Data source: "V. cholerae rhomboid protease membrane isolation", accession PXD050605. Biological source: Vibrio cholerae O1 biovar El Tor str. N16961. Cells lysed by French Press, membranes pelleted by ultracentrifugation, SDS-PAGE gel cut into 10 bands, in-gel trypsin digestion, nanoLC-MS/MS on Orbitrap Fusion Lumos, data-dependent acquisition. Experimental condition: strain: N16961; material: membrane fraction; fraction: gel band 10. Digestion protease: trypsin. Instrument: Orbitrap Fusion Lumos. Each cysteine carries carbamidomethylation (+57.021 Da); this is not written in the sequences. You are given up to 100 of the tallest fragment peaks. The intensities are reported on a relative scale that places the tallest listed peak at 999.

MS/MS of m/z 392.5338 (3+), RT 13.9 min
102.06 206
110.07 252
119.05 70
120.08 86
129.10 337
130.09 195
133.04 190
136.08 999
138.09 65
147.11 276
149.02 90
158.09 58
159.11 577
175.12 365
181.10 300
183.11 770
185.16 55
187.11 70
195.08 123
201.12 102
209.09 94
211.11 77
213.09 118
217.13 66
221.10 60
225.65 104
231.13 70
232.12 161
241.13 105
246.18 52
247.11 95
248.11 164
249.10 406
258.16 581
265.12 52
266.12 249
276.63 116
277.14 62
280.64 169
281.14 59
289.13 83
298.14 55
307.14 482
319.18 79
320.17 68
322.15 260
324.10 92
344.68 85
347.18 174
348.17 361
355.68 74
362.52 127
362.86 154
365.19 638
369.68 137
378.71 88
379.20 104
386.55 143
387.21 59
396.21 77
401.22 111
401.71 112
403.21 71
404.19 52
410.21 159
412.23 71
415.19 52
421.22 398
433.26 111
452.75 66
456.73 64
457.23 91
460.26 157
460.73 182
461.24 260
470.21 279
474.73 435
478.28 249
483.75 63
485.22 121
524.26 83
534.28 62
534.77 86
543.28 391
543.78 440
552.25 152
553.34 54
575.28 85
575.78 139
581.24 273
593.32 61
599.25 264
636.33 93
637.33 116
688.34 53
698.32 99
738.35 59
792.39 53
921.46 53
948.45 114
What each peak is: 147.11 -> y1 +K, 307.14 -> y2 +C, 470.21 -> y3 +Y, 599.25 -> y4 +E, 698.32 -> y5 +V, 266.12 -> b2 +QH, 365.19 -> b3 +V, 478.28 -> b4 +I, 129.10 -> y1-H2O, 130.09 -> y1-NH3, 289.13 -> y2-H2O, 581.24 -> y4-H2O, 248.11 -> b2-H2O, 249.10 -> b2-NH3, 347.18 -> b3-H2O, 348.17 -> b3-NH3, 460.26 -> b4-H2O, 231.13 -> b4-NH3^2, 102.06 -> imm E, 110.07 -> imm H, 133.04 -> imm C(cam), 136.08 -> imm Y
Leading candidate: QHVIVEYCK
Probability correct: 99%
Precursor error: -0.8 ppm
Matched intensity: 37%
Bond coverage: 7 of 8
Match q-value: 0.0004
Neutral mass: 1174.580 Da